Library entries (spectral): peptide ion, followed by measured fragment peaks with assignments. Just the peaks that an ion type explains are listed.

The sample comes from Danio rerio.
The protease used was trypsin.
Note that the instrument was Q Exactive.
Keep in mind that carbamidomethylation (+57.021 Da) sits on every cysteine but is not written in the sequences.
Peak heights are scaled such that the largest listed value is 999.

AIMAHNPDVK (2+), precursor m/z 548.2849
84.08: 536 (Imm-K-NH3); 86.10: 999 (Imm-L/I); 104.05: 235 (Imm-M); 110.07: 561 (Imm-H); 129.10: 922 (y1-H2O+); 130.09: 356 (y1-NH3+); 147.11: 911 (y1+); 157.13: 984 (a2+);
185.13: 428 (b2+); 209.10: 103 (int(AH)); 246.18: 851 (y2+); 252.11: 216 (int(HN)); 312.15: 529 (int(PDV)); 316.17: 120 (b3+); 340.14: 118 (int(MAH)); 355.18: 103 (y6++);
426.20: 123 (int(NPDV)); 454.18: 202 (int(MAHN)); 456.23: 113 (y8++); 458.26: 279 (y4+); 464.19: 120 (int(HNPD)); 572.30: 155 (y5+); 638.31: 190 (b6+); 709.36: 170 (y6+);
780.40: 233 (y7+); 850.38: 130 (b8+); 911.44: 250 (y8+)
Confidence: very high, 99%

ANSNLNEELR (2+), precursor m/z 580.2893
84.04: 221 (Imm-E-H2O); 86.10: 999 (Imm-L/I); 87.06: 107 (Imm-N); 102.05: 161 (Imm-E); 158.09: 187 (a2+); 169.06: 102 (b2-NH3+); 175.12: 550 (y1+); 186.09: 237 (b2+);
288.20: 157 (y2+); 546.28: 98 (y4+); 571.28: 92 (parent-H2O++); 660.33: 295 (y5+); 773.42: 201 (y6+); 887.46: 299 (y7+); 974.49: 177 (y8+)
Confidence: very high, 99%

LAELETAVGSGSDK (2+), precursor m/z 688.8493
102.06: 178 (Imm-E); 129.10: 169 (y1-H2O+); 130.09: 61 (y1-NH3+); 147.11: 157 (y1+); 157.13: 658 (a2+); 185.13: 999 (b2+); 201.09: 242 (int(AE)); 215.14: 234 (int(EL-CO));
225.12: 99 (int(EL-H2O)); 228.13: 165 (int(AVG)); 243.13: 241 (int(EL)); 262.14: 93 (y2+); 286.18: 82 (a3+); 296.16: 57 (b3-H2O+); 314.17: 831 (b3+); 349.17: 89 (y3+);
354.17: 64 (int(ELE-H2O)); 372.18: 73 (int(ELE)); 399.26: 50 (a4+); 406.19: 184 (y4+); 427.25: 100 (b4+); 443.21: 103 (int(AELE)); 493.22: 230 (y5+); 532.23: 97 (y6-H2O+);
550.25: 986 (y6+); 649.31: 612 (y7+); 720.35: 481 (y8+); 803.38: 52 (y9-H2O+); 821.40: 903 (y9+); 932.43: 213 (y10-H2O+); 950.44: 753 (y10+); 1045.52: 59 (y11-H2O+);
1063.52: 426 (y11+); 1174.55: 86 (y12-H2O+); 1192.57: 226 (y12+); 1263.60: 122 (y13+)
Confidence: very high, 99%

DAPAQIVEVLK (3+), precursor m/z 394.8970
84.05: 199 (Imm-E-H2O); 84.08: 235 (Imm-K-NH3); 86.10: 999 (Imm-L/I); 101.07: 104 (Imm-Q); 129.10: 232 (y1-H2O+); 130.09: 200 (y1-NH3+); 147.11: 296 (y1+); 159.08: 267 (a2+);
187.07: 100 (b2+); 260.20: 240 (y2+); 359.27: 107 (y3+); 488.31: 178 (y4+); 587.38: 135 (y5+)
Confidence: very high, 99%